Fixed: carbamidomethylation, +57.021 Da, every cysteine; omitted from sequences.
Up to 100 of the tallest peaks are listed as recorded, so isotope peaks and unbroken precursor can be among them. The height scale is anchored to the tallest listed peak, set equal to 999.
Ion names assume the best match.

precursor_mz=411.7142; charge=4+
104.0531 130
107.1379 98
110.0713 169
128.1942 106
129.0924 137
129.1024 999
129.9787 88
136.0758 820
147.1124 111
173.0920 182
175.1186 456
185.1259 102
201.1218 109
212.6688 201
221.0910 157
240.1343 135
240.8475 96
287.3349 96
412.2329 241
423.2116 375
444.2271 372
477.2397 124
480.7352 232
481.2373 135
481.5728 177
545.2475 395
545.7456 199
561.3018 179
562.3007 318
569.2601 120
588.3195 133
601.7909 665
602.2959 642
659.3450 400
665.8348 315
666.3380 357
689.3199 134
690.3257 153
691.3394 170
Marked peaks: 175.1186 -> y1, 185.1259 -> b2, 423.2116 -> y7 2+, 444.2271 -> y11 3+, 477.2397 -> y4, 545.2475 -> y9 2+, 545.7456 -> y9 2+ isotope, 601.7909 -> y10 2+, 602.2959 -> y10 2+ isotope, 665.8348 -> y11 2+, 666.3380 -> y11 2+ isotope, 689.3199 -> y6
Possible peptides:
1) LAEKIEDRPDNSTR [99%]
Calculated mass: 1642.8275 Da; Order not shown by the fragments: L1-A2, E6-D7, P9-D10, N11-T13

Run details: Protease: trypsin.